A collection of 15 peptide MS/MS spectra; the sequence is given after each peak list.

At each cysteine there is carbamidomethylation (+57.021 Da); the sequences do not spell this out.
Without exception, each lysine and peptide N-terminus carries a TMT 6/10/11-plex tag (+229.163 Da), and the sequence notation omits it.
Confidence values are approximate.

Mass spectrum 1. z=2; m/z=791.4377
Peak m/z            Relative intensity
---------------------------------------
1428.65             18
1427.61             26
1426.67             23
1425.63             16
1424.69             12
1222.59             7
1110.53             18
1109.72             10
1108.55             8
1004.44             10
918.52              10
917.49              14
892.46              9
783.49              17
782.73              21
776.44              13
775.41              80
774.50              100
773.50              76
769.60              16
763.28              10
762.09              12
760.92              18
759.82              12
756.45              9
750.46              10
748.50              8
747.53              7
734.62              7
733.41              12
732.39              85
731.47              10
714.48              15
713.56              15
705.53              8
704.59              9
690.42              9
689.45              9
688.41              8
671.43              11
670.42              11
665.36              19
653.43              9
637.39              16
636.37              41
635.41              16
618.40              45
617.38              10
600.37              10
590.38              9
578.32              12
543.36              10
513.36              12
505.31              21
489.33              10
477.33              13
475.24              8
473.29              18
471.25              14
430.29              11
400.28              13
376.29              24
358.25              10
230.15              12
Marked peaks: 376.29 [y1 +K], 477.33 [y2 +T], 578.32 [y3 +T], 665.36 [y4 +S], 892.46 [y6 +NL], 475.24 [b2 +MN], 690.42 [b4 +SQ], 917.49 [b6 +NL], 1004.44 [b7 +S], 358.25 [y1-H2O], 782.73 [p-H2O^2], 918.52 [b6 iso1]
Peptide call: MNSQNLSTTK (probable)
Measured neutral mass: 1580.861 Da

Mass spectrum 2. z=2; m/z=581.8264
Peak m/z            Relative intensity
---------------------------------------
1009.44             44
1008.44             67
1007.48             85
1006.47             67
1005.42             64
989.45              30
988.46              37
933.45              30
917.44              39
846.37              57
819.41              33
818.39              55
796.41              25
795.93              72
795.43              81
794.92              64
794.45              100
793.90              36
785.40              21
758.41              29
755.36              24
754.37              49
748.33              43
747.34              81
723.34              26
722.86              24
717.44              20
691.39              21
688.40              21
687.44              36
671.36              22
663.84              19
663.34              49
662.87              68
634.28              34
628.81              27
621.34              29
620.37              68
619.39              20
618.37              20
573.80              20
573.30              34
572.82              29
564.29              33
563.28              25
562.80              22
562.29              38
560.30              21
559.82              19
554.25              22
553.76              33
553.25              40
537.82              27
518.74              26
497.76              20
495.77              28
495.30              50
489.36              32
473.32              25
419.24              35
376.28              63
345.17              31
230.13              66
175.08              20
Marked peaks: 175.08 [y1 +R], 687.44 [y7], 818.39 [y8 +M], 345.17 [b1 +D], 634.28 [b4 +MSA], 747.34 [b5 +L], 846.37 [b6 +V], 917.44 [b7 +A], 988.46 [b8 +A], 572.82 [p-H2O^2], 688.40 [y7 iso1], 748.33 [b5 iso1], 819.41 [y8 iso1]
Peptide call: DMSALVAAR (probable)
Measured neutral mass: 1161.638 Da

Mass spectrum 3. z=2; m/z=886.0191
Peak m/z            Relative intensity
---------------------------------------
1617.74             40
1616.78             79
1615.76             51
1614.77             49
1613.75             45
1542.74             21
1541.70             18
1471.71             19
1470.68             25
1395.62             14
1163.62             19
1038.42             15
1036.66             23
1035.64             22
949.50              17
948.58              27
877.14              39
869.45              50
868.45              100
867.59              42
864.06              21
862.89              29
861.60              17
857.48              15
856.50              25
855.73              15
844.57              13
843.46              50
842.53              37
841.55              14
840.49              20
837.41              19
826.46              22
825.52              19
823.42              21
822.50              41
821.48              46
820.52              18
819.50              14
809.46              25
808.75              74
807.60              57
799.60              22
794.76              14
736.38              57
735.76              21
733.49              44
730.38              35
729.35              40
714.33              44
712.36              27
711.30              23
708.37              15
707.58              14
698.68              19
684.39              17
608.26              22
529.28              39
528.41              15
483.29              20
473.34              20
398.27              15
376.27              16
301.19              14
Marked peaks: 376.27 [y1 +K], 733.49 [y2 +K], 861.60 [y3 +Q], 948.58 [y4 +S], 1035.64 [y5 +S], 1163.62 [y6 +Q], 1470.68 [y9 +SGY], 301.19 [b1 +A], 608.26 [b4 +SGY], 736.38 [b5 +Q], 1038.42 [b8 +SSQ], 1395.62 [b9 +K], 843.46 [y3-H2O], 708.37 [a5], 877.14 [p-H2O^2], 949.50 [y4 iso1], 1471.71 [y9 iso1]
Peptide call: ASGYQSSQKK (confident)
Measured neutral mass: 1770.024 Da

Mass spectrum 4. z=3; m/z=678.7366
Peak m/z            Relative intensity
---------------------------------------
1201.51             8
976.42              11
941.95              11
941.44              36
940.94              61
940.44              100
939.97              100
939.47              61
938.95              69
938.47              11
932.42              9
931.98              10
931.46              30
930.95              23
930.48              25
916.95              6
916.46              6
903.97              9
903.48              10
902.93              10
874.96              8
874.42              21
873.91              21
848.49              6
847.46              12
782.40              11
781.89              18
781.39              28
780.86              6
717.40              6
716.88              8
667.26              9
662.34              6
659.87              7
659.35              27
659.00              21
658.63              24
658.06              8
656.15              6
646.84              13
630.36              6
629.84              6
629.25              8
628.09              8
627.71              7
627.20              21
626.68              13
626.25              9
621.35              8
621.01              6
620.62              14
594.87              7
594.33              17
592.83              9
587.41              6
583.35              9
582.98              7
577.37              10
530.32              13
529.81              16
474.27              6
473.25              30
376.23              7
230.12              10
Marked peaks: 473.25 [y4], 594.33 [y8^2], 659.35 [y9^2 +E], 587.41 [b1 +K], 847.46 [b3 +ME], 976.42 [b4 +E], 716.88 [b6^2 +VK], 781.39 [b7^2 +E], 874.42 [b9^2 +AN], 583.35 [b9^3], 930.48 [b10^2 +I], 474.27 [y4 iso1], 848.49 [b3 iso1]
Peptide call: KMEEVKEANIR (confident)
Measured neutral mass: 2033.188 Da

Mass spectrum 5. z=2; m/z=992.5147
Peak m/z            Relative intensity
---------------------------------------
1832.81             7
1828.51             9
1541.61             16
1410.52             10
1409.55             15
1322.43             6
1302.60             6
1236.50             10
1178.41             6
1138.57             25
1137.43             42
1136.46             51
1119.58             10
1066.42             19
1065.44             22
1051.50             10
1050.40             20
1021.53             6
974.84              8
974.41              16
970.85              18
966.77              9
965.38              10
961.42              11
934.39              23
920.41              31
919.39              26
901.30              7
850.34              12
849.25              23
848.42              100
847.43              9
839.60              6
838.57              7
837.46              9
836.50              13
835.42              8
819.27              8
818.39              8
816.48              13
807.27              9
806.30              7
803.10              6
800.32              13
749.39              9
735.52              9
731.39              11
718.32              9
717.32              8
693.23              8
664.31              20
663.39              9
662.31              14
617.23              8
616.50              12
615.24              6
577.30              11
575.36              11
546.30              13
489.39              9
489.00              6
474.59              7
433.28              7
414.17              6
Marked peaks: 577.30 [y3 +SNK], 664.31 [y4 +S], 848.42 [y6 +PS], 919.39 [y7 +A], 1050.40 [y8 +M], 1178.41 [y9 +Q], 1322.43 [y11 +SG], 1409.55 [y12 +S], 575.36 [b3 +TLM], 662.31 [b4 +S], 749.39 [b5 +S], 806.30 [b6 +G], 934.39 [b7 +Q], 1065.44 [b8 +M], 1136.46 [b9 +A], 901.30 [y7-H2O], 818.39 [y14-H2O^2], 731.39 [b5-H2O], 1302.60 [b11-H2O], 849.25 [y6 iso1], 1051.50 [y8 iso1], 1066.42 [b8 iso1], 1137.43 [b9 iso1], 1410.52 [y12 iso1]
Peptide call: TLMSSGQMAPSSSNK (confident)
Measured neutral mass: 1983.015 Da

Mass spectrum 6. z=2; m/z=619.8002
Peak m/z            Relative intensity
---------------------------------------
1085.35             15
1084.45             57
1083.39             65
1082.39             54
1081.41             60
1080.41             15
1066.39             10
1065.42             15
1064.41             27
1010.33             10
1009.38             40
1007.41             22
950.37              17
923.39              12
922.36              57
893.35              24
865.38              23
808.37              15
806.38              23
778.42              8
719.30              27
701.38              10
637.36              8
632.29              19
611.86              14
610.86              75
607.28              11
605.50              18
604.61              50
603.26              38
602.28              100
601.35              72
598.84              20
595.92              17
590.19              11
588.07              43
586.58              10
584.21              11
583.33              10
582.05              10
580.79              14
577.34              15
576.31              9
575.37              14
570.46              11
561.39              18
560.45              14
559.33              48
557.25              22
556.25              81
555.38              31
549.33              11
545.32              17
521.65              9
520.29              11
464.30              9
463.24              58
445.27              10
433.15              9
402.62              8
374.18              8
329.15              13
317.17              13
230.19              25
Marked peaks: 433.15 [y5], 520.29 [y6 +S], 607.28 [y7 +S], 808.37 [y10 +GGS], 865.38 [y11 +G], 922.36 [y12 +G], 317.17 [b1 +S], 374.18 [b2 +G], 545.32 [b5 +GGG], 632.29 [b6 +S], 719.30 [b7 +S], 806.38 [b8 +S], 893.35 [b9 +S], 950.37 [b10 +G], 1007.41 [b11 +G], 1064.41 [b12 +G], 329.15 [y4-NH3], 590.19 [y7-NH3], 701.38 [b7-H2O], 610.86 [p-H2O^2], 923.39 [y12 iso1], 1065.42 [b12 iso1]
Peptide call: SGGGGSSSSGGGR (confident)
Measured neutral mass: 1237.586 Da

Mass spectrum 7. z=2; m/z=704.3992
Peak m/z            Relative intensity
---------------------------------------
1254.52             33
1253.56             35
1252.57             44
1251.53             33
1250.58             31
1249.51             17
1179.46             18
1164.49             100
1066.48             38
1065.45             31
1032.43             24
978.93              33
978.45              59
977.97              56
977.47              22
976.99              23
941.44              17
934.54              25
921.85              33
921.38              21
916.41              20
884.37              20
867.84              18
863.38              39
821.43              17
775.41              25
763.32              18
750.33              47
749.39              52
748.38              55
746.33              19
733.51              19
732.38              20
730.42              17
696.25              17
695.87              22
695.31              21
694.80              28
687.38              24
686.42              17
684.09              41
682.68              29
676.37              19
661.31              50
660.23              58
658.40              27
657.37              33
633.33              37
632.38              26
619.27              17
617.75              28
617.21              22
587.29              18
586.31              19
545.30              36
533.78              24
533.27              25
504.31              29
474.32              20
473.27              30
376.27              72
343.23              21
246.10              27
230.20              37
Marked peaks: 376.27 [y1 +K], 504.31 [y2 +Q], 633.33 [y3 +E], 748.38 [y4 +D], 934.54 [y6 +SV], 1065.45 [y7 +M], 343.23 [b1 +I], 660.23 [b4 +MSV], 775.41 [b5 +D], 1032.43 [b7 +EQ], 916.41 [y6-H2O], 533.27 [a3], 632.38 [a4], 695.31 [p-H2O^2]
Peptide call: IMSVDEQK (probable)
Measured neutral mass: 1406.784 Da

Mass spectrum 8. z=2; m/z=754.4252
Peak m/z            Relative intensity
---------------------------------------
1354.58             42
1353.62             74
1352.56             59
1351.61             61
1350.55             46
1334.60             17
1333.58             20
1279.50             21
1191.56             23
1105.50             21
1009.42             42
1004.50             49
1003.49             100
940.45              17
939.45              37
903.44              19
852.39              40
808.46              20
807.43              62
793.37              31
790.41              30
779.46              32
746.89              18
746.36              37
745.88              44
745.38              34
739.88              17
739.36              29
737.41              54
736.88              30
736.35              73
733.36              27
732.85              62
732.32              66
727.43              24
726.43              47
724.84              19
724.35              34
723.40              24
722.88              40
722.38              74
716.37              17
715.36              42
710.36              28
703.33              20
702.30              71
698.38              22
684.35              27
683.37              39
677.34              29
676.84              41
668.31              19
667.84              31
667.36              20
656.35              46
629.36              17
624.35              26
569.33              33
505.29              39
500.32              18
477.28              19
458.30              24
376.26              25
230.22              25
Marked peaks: 569.33 [y5], 656.35 [y6 +S], 793.37 [y7 +H], 1003.49 [y9 +PL], 1191.56 [y11 +ST], 505.29 [b3 +SST], 715.36 [b5 +PL], 852.39 [b6 +H], 939.45 [b7 +S], 1333.58 [b11], 667.36 [b11^2], 698.38 [b5-NH3], 1105.50 [b9-H2O], 376.26 [a2], 477.28 [a3], 745.38 [p-H2O^2], 716.37 [b5 iso1], 940.45 [b7 iso1], 1004.50 [y9 iso1], 1334.60 [b11 iso1]
Peptide call: SSTPLHSPSPIR (confident)
Measured neutral mass: 1506.836 Da

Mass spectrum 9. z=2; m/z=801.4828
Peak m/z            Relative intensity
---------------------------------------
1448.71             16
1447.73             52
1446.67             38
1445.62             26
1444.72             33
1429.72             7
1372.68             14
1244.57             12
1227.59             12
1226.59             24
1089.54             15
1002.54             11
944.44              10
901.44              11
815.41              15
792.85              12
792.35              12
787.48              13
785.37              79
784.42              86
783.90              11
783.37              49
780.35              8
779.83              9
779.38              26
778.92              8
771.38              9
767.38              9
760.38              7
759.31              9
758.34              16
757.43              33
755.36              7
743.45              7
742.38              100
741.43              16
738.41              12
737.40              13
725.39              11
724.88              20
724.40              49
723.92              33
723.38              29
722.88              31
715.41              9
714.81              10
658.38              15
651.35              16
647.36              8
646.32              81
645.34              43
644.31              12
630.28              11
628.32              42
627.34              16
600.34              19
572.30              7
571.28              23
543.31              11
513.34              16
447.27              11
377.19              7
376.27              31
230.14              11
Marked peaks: 376.27 [y1 +K], 513.34 [y2 +H], 600.34 [y3 +S], 815.41 [y5 +NT], 944.44 [y6 +E], 651.35 [y7^2 +K], 658.38 [b2 +AK], 787.48 [b3 +E], 901.44 [b4 +N], 1002.54 [b5 +T], 1089.54 [b6 +S], 1226.59 [b7 +H], 630.28 [a2], 792.35 [p-H2O^2], 377.19 [y1 iso1], 1227.59 [b7 iso1]
Peptide call: AKENTSHK (probable)
Measured neutral mass: 1600.951 Da

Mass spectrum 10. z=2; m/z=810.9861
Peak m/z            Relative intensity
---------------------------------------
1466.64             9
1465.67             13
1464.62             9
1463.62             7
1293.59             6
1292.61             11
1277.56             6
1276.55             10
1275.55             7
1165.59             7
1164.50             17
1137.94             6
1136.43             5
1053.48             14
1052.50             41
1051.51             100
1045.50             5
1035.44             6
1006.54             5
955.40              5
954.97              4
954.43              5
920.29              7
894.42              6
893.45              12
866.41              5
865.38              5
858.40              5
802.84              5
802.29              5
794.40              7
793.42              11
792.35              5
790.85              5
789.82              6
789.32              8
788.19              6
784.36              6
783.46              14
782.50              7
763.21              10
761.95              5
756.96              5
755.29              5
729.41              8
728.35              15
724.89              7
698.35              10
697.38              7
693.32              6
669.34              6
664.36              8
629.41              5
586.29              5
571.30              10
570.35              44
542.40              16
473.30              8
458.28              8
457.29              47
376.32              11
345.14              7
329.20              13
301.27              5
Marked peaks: 728.35 [y6], 954.43 [y8 +PE], 1051.51 [y9 +P], 1164.50 [y10 +L], 1292.61 [y11 +Q], 329.20 [b1 +V], 457.29 [b2 +Q], 570.35 [b3 +L], 893.45 [b6 +PPE], 1006.54 [b7 +I], 1275.55 [y11-NH3], 301.27 [a1], 542.40 [a3], 458.28 [b2 iso1], 571.30 [b3 iso1], 729.41 [y6 iso1], 894.42 [b6 iso1], 1052.50 [y9 iso1], 1165.59 [y10 iso1], 1293.59 [y11 iso1]
Peptide call: VQLPPEIQLAQR (confident)
Measured neutral mass: 1619.958 Da

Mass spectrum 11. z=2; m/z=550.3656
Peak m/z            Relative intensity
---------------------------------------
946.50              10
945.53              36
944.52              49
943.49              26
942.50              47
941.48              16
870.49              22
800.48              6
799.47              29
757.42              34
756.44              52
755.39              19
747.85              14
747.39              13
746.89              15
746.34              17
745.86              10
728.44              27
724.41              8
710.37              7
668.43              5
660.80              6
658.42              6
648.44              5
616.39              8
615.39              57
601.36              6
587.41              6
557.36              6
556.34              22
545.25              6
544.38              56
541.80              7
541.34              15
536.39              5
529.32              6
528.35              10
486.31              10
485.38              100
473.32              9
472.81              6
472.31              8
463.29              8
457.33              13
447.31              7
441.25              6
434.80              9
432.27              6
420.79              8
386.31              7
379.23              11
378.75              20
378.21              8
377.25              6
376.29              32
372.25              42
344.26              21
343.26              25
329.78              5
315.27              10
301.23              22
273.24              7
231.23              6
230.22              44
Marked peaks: 376.29 [y1 +K], 447.31 [y2 +A], 544.38 [y3 +P], 615.39 [y4 +A], 728.44 [y5 +L], 799.47 [y6 +A], 301.23 [b1 +A], 372.25 [b2 +A], 485.38 [b3 +L], 556.34 [b4 +A], 724.41 [b6 +PA], 273.24 [a1], 457.33 [a3], 528.35 [a4], 541.34 [p-H2O^2], 377.25 [y1 iso1], 486.31 [b3 iso1], 545.25 [y3 iso1], 557.36 [b4 iso1], 616.39 [y4 iso1], 800.48 [y6 iso1]
Peptide call: AALAPAK (confident)
Measured neutral mass: 1098.717 Da

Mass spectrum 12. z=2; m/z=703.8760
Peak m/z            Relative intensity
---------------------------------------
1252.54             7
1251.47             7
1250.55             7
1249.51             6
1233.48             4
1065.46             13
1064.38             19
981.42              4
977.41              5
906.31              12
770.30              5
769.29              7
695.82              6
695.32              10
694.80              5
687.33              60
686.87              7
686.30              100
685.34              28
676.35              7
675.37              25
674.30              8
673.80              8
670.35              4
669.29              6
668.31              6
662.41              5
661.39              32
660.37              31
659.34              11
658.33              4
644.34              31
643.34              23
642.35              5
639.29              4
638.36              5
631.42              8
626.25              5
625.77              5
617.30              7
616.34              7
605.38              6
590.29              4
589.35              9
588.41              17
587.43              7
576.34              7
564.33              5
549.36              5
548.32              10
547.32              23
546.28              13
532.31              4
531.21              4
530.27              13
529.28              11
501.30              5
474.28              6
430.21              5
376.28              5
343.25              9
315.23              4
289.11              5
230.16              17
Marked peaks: 289.11 [y2 +NR], 769.29 [y6], 906.31 [y7 +H], 977.41 [y8 +A], 1064.38 [y9 +S], 343.25 [b1 +I], 430.21 [b2 +S], 501.30 [b3 +A], 638.36 [b4 +H], 981.42 [b7 +SQQ], 315.23 [a1], 694.80 [p-H2O^2], 770.30 [y6 iso1], 1065.46 [y9 iso1]
Peptide call: ISAHSQQHNR (probable)
Measured neutral mass: 1405.737 Da

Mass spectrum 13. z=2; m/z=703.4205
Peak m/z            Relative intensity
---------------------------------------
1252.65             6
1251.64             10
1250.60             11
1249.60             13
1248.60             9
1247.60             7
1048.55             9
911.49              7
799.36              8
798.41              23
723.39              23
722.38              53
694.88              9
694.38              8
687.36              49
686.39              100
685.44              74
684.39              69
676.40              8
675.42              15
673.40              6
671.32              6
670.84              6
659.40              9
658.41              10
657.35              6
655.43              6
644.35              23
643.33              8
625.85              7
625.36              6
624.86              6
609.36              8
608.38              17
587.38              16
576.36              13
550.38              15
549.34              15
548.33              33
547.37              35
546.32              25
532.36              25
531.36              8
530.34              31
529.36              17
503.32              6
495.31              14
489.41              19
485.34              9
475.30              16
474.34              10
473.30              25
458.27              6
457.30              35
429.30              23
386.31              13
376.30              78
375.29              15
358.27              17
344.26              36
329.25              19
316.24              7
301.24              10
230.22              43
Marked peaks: 376.30 [y1 +K], 587.38 [y4 +PGG], 684.39 [y5 +P], 798.41 [y6 +N], 911.49 [y7 +L], 1048.55 [y8 +H], 358.27 [b1 +Q], 495.31 [b2 +H], 608.38 [b3 +L], 722.38 [b4 +N], 473.30 [y3-NH3], 474.34 [y3-NH3 iso1], 609.36 [b3 iso1], 723.39 [b4 iso1], 799.36 [y6 iso1]
Peptide call: QHLNPPGGK (confident)
Measured neutral mass: 1404.826 Da

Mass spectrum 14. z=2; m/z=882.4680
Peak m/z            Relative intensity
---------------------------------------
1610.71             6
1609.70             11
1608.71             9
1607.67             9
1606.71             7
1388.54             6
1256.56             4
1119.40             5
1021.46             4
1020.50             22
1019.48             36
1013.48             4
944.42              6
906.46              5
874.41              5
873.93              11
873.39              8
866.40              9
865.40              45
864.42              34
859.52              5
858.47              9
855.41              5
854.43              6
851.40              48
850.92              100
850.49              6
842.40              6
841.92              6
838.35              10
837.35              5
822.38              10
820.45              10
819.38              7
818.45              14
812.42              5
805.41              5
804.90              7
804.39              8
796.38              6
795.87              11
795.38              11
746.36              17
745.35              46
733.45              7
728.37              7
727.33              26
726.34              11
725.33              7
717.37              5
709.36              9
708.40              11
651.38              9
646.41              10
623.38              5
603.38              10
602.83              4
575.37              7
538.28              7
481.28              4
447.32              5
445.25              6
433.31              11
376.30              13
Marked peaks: 376.30 [y1 +K], 447.32 [y2 +A], 575.37 [y4 +GA], 646.41 [y5 +A], 733.45 [y6 +S], 820.45 [y7 +S], 1019.48 [y10 +GAA], 445.25 [b3 +ASG], 745.35 [b6 +GQD], 873.39 [b8 +GA], 944.42 [b9 +A], 1388.54 [b15], 651.38 [y13-H2O^2], 727.33 [b6-H2O], 1013.48 [b10-H2O], 717.37 [a6], 746.36 [b6 iso1], 1020.50 [y10 iso1]
Peptide call: ASGGQDGAASSAGAAK (confident)
Measured neutral mass: 1762.921 Da

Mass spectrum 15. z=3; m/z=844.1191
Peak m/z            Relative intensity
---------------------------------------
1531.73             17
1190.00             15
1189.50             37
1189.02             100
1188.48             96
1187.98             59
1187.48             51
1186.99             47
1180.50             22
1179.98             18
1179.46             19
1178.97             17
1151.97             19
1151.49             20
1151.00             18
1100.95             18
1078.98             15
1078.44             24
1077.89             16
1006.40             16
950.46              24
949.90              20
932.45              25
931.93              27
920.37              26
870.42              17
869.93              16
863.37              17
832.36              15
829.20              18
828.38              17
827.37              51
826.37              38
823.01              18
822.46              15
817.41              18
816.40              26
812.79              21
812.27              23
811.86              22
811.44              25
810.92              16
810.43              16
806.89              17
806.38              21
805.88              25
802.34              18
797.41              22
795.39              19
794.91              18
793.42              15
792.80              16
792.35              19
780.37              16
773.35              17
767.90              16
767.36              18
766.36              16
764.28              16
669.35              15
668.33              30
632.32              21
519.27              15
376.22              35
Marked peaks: 376.22 [y1 +K], 668.33 [y3 +YE], 797.41 [y4 +E], 805.88 [y10^2], 870.42 [y12^2 +AG], 950.46 [y13^2 +C], 1006.40 [y14^2 +L], 519.27 [b3 +TTS], 632.32 [b4 +L], 792.35 [b5 +C], 863.37 [b6 +A], 920.37 [b7 +G], 810.43 [b12^2], 931.93 [b14^2 +NE], 1077.89 [b16^2 +YE], 780.37 [y4-NH3], 669.35 [y3 iso1]
Peptide call: TTSLCAGPSASKNEYEK (confident)
Measured neutral mass: 2529.335 Da

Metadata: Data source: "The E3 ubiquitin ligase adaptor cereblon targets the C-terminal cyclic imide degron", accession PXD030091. Species listed for the study: Homo sapiens and Bos taurus. S-trap cleanup and on-trap trypsin digestion (47 °C, 1 h); TMT isobaric labelling quenched with Tris; high-pH reversed-phase fractionation quenched with formic acid; LC-MS/MS on Orbitrap Fusion Lumos. Recorded for this sample: strain: HEK293T; material: cells. Proteins were cut into peptides with trypsin. Fragment spectra were generated by CID and measured on Orbitrap Fusion Lumos. Expect fragment mass errors of up to 0.5 m/z.